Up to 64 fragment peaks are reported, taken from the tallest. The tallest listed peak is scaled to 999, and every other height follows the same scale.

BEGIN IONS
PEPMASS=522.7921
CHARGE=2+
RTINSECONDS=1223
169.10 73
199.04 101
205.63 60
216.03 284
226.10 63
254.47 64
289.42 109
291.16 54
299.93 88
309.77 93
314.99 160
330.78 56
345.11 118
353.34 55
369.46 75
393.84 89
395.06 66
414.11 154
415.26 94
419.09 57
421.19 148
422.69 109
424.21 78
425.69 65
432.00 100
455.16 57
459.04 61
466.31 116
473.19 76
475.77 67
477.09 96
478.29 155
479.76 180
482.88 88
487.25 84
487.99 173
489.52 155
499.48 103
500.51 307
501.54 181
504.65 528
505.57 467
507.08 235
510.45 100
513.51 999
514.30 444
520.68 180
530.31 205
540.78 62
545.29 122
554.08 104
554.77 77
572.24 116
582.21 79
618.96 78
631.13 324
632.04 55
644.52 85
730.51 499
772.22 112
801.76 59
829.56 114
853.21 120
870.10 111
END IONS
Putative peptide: SQVVTGNAIR
Confidence in the match: firm
Other contenders: n/a
Monoisotopic mass: 1043.5724 Da; Share of listed intensity explained: 33%; Bond coverage: 5 of 9; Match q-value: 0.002; Taxon: Desulfovibrio falkowii; Order taken from the database: S1-Q2, N7-R10
Annotated peaks: 199.04 (b2-NH3), 216.03 (b2), 314.99 (b3), 414.11 (b4), 455.16 (y4-H2O), 473.19 (y4), 513.51 (prec-H2O++), 530.31 (y5), 572.24 (b6), 631.13 (y6), 632.04 (y6 13C), 730.51 (y7), 829.56 (y8)

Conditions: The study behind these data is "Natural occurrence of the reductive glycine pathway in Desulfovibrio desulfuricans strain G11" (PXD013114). Biological source: Desulfovibrio falkowii. Conditions of this sample: strain: G11 (DSM 7057); material: cells; medium: heterotrophic (acetate/H2/CO2/sulphate); time: late exponential phase. Enzyme: trypsin. Fragmentation: CID; instrument: LTQ Orbitrap. MS2 resolution: low (0.5 m/z tolerance).